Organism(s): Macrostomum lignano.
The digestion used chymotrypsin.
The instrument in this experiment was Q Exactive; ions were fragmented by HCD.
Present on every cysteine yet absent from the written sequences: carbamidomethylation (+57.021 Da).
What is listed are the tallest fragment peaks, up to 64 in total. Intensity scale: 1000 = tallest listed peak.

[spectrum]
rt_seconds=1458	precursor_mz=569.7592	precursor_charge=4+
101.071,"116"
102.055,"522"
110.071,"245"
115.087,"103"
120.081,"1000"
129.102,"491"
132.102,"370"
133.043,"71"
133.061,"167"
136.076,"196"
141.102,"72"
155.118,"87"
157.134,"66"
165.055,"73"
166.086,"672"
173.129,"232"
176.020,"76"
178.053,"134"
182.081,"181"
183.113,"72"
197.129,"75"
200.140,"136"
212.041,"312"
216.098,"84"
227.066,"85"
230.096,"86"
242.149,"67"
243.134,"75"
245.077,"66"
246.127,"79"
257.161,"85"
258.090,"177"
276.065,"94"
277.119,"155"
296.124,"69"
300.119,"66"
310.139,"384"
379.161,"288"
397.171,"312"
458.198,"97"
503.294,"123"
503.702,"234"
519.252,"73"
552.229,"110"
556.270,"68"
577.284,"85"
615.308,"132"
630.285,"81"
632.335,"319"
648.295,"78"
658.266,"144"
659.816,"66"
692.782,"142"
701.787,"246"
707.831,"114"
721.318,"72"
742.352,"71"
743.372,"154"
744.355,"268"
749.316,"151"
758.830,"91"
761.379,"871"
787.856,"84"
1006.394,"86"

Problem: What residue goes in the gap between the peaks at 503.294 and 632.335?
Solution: Spacing 129.041 -> glutamate (E), residue mass 129.043.

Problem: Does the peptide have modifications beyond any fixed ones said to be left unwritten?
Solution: Nope.

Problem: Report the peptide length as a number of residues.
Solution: Residue count: 19.

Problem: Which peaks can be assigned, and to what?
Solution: y1 +L = 132.102, y4 +RSQ = 503.294, y5 +E = 632.335, y6 +E = 761.379, b2 +DC = 276.065, b6 = 749.316, b8 +PC = 1006.394, b8^2+ = 503.702, b9^2+ +P = 552.229, b11^2+ +PD = 658.266, b12^2+ +S = 701.787, y2-H2O = 242.149, y2-NH3 = 243.134, y5-NH3 = 615.308, y6-H2O = 743.372, y6-NH3 = 744.355, b12-H2O^2+ = 692.782, a6 = 721.318, int(PDS) = 300.119, int(PPD) = 310.139, int(PPDS) = 397.171, Q immonium = 101.071, E immonium = 102.055, H immonium = 110.071, C(cam) immonium = 133.043

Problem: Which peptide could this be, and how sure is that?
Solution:
1. DCKAHHPCPPDSIEERSQL (prob. 0.99)

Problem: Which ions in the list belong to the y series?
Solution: y1, y4, y5 and y6.

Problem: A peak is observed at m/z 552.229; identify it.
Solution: The signal at m/z 552.229 is annotated b9^2+: the first 9 residues (DCKAHHPCP), charge 2+.

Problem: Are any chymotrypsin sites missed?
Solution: Count: 0.